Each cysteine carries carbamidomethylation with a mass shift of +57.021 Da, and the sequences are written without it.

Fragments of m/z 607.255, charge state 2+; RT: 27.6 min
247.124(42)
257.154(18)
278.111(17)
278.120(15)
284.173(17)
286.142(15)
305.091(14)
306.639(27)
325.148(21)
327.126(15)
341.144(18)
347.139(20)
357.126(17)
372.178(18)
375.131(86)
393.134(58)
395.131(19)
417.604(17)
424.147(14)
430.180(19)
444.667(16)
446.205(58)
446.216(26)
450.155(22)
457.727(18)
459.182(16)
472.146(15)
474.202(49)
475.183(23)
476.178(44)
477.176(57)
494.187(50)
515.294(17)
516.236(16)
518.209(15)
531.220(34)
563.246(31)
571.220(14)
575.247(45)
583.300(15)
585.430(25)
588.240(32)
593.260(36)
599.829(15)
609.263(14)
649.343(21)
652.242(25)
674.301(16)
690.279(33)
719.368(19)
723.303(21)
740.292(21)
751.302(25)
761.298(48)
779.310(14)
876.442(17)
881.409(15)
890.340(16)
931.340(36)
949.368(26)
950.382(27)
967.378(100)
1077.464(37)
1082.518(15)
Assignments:
m/z 967.378: b9
m/z 375.131: b4
m/z 446.205: a5
m/z 494.187: NYDT internal
m/z 474.202: b5
m/z 247.124: y2
m/z 588.240: b6
m/z 949.368: b9-H2O
m/z 751.302: b7
m/z 723.303: a7
m/z 347.139: a4
m/z 357.126: b4-H2O
m/z 571.220: b6-NH3
Top candidate: GMDAVNYDTVE
Estimated confidence: high
Theoretical neutral mass: 1212.4969 Da | Intensity explained: 31% | Bond coverage: 5 of 10 | Taxon: Caulobacter vibrioides | Neutral mass: 1212.495 Da | Cleavage: one end was not made by the enzyme | Residues whose order the peaks leave open: G1-A4, D8-T9, V10-E11

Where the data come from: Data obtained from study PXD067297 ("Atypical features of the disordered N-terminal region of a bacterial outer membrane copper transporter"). Organism(s): Caulobacter vibrioides NA1000. Conditions of this sample: strain: NA1000; medium: PYE. The protease used was trypsin. The mass spectrometer was timsTOF Pro.